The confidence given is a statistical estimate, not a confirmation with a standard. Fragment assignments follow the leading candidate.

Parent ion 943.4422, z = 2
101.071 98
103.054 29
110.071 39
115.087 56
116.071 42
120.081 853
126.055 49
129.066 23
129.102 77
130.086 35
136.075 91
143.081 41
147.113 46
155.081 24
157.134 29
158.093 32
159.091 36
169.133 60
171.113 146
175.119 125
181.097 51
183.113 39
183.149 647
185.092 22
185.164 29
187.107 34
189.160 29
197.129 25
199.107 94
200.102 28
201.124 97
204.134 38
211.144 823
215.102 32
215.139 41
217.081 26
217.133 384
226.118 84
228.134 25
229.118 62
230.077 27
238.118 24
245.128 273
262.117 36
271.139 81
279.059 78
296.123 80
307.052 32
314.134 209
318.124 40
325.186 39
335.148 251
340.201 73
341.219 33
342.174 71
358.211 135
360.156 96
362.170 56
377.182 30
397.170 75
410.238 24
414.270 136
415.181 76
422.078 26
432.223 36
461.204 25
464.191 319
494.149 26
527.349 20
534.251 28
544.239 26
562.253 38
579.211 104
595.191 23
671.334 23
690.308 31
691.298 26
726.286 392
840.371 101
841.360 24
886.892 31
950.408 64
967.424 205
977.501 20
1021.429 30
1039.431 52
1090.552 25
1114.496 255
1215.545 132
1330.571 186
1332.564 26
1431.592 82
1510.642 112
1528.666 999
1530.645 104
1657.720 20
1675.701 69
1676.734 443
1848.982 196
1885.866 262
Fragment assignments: 175.119 -> y1 +R, 335.148 -> y2 +C(+57.02), 464.191 -> y3 +E, 579.211 -> y4 +D, 726.286 -> y5 +F, 967.424 -> y7 +QI, 1114.496 -> y8 +F, 1215.545 -> y9 +T, 1330.571 -> y10 +D, 1528.666 -> y12 +PT, 886.892 -> y14 2+ +PF, 211.144 -> b2 +LP, 358.211 -> b3 +F, 671.334 -> b6 +PTD, 158.093 -> y1-NH3, 318.124 -> y2-NH3, 950.408 -> y7-NH3, 1510.642 -> y12-H2O, 1657.720 -> y13-H2O, 340.201 -> b3-H2O, 183.149 -> a2, 1885.866 -> parent, 171.113 -> PT-CO internal, 181.097 -> PT-H2O internal, 199.107 -> PT internal, 217.081 -> TD internal, 217.133 -> PF-CO internal, 245.128 -> PF internal, 296.123 -> PTD-H2O internal, 314.134 -> PTD internal, 377.182 -> TFQ internal, 415.181 -> PTDT internal, 461.204 -> FPTD internal, 562.253 -> PTDTF internal, 690.308 -> PTDTFQ internal, 101.071 -> imm(Q), 120.081 -> imm(F)
Peptide candidates:
  LPFPTDTFQIFDEC(+57.02)R	firm
Modified residues: carbamidomethylation on C14
Molecular formula: C86H124N20O26S
Calculated monoisotopic mass: 1884.8716 Da
Precursor mass error: -0.9 ppm
Matched intensity: 69%
Bond coverage: 12 of 14
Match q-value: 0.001
Protein match: Fimbrin (DASC09_036160, A0AAV5QNU2)
Protein positions: 158-172

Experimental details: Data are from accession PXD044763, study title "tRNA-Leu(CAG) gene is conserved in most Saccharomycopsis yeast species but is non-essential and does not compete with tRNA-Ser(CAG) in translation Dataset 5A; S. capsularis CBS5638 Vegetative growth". Sample: Saccharomycopsis capsularis. Proteolysis was carried out with trypsin. Instrument used: Q Exactive. The peak lists were processed by MaxQuant, which moves fragments of known charge to their 1+ m/z.